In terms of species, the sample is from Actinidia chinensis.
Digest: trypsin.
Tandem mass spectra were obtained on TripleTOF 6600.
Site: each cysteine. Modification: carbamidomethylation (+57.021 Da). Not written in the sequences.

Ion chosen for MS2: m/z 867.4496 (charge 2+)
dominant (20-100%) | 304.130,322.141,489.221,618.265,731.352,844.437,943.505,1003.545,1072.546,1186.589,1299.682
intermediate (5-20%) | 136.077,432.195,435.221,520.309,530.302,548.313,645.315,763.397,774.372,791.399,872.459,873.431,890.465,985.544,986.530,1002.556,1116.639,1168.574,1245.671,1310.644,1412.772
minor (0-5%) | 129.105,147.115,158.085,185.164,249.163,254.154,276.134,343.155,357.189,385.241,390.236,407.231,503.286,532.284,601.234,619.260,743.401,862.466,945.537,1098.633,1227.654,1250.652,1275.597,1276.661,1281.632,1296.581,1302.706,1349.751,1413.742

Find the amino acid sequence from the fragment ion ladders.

Neutral mass 1732.885 Da (precursor m/z 867.4496, 2+).

Start at 19.018 (water plus a proton) and follow the y series from the C-terminus:
y(n) 432.195: +413.177 = residues not identified by this step
y(n) 489.221: +57.026 = G
y(n) 618.265: +129.044 = E
y(n) 731.352: +113.087 = L/I
y(n) 844.437: +113.085 = L/I
y(n) 943.505: +99.068 = V
y(n) 1072.546: +129.041 = E
y(n) 1186.589: +114.043 = N
y(n) 1299.682: +113.093 = L/I
y(n) 1412.772: +113.090 = L/I
Last y ion to MH+: 321.12 = residues not identified by this step

The b-ion series, read from the N-terminus, with a start of 1.007 (one proton):
b(n) 322.141: +321.134 = residues not identified by this step
b(n) 435.221: +113.080 = L/I
b(n) 548.313: +113.092 = L/I
b(n) 791.399: +243.086 = a gap that may be D + Q, or E + N, or G + W (this step gives no order)
b(n) 890.465: +99.066 = V
b(n) 1003.545: +113.080 = L/I
b(n) 1116.639: +113.094 = L/I
b(n) 1245.671: +129.032 = E
b(n) 1302.706: +57.035 = G
Step from the last b ion to MH+ less water: 413.18 = residues not identified by this step

That gives <gap 321.134>LLNEVLLEG<gap 413.177>; these steps do not settle the rest. I and L are not distinguished.

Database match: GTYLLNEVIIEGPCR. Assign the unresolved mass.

GTY weighs 321.132, for the gap of 321.134.
PC(cam)R weighs 413.185, for the gap of 413.177.
The peptide's calculated mass is 1732.882 Da.

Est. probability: 99%
Peaks accounted for: immonium Y at 136.077, b3-H2O+ at 304.130, b3+ at 322.141, a4+ at 407.231, y3+ at 432.195, b4+ at 435.221, y4+ at 489.221, b5-H2O+ at 530.302, b5+ at 548.313, y5-NH3+ at 601.234, y5+ at 618.265, b6-NH3+ at 645.315, y6+ at 731.352, a7+ at 763.397, b7-NH3+ at 774.372, b7+ at 791.399, y7+ at 844.437, a8+ at 862.466, b8-H2O+ at 872.459, b8-NH3+ at 873.431, b8+ at 890.465, y8+ at 943.505, b9-H2O+ at 985.544, b9-NH3+ at 986.530, b9+ at 1003.545, y9+ at 1072.546, b10-H2O+ at 1098.633, b10+ at 1116.639, y10-H2O+ at 1168.574, y10+ at 1186.589, b11-H2O+ at 1227.654, b11+ at 1245.671, y11+ at 1299.682, b12+ at 1302.706, y12+ at 1412.772